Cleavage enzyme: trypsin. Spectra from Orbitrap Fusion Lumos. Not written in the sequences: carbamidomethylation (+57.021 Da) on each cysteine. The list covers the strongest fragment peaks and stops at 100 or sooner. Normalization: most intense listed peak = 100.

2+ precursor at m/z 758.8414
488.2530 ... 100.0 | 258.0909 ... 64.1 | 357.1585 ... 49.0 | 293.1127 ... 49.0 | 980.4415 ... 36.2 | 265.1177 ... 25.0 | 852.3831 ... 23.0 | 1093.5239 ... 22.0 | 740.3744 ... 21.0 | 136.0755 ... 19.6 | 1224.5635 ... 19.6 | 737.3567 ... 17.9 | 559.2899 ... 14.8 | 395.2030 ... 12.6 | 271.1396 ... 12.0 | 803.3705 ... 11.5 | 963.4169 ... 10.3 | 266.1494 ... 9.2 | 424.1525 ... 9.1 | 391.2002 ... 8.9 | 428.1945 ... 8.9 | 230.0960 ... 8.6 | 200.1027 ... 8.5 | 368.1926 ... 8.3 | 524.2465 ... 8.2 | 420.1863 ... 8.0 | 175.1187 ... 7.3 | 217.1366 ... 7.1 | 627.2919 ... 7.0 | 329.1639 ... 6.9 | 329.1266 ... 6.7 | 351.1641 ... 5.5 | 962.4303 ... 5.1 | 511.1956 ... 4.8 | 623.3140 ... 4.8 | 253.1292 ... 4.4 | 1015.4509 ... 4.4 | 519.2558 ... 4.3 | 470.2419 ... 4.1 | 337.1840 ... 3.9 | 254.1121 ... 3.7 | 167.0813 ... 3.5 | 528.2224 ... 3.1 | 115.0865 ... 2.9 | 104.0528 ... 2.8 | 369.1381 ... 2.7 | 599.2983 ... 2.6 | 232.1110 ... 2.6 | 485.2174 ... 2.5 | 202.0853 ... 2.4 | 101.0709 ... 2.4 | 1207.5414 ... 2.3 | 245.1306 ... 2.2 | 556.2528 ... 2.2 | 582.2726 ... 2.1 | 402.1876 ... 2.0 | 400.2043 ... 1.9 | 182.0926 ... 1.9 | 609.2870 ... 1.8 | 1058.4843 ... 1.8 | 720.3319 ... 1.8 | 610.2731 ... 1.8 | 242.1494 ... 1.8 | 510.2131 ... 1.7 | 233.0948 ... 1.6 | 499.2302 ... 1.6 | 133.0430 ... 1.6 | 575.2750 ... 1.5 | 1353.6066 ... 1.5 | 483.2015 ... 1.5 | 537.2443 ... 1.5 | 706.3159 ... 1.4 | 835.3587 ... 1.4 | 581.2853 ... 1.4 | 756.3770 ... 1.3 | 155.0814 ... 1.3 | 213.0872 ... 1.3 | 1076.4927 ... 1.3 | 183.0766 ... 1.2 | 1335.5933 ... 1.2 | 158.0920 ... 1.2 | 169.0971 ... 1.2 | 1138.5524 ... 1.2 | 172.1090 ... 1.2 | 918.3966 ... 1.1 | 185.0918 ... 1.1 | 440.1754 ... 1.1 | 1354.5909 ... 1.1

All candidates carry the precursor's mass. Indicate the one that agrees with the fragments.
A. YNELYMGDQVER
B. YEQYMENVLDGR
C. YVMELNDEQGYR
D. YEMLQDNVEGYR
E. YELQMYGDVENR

D

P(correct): 0.99
Matched peaks: {"293.11": "b2", "980.44": "y8", "265.12": "a2", "852.38": "y7", "1093.52": "y9", "136.08": "imm. Y", "1224.56": "y10", "737.36": "y6", "395.20": "y3", "963.42": "y8-NH3", "424.15": "b3", "524.25": "y4", "175.12": "y1", "962.43": "y8-H2O", "623.31": "y5", "104.05": "imm. M", "101.07": "imm. Q", "1207.54": "y10-NH3", "720.33": "y6-NH3", "1353.61": "y11", "835.36": "y7-NH3", "1076.49": "y9-NH3", "1335.59": "y11-H2O", "158.09": "y1-NH3"}
Probably co-isolated: QAPPHIELSNSSPDPMAEAER (3+, m/z 759.36): b2 200.10, y5 575.28, y6 706.32, y7 803.37, y8 918.40, y9 1015.45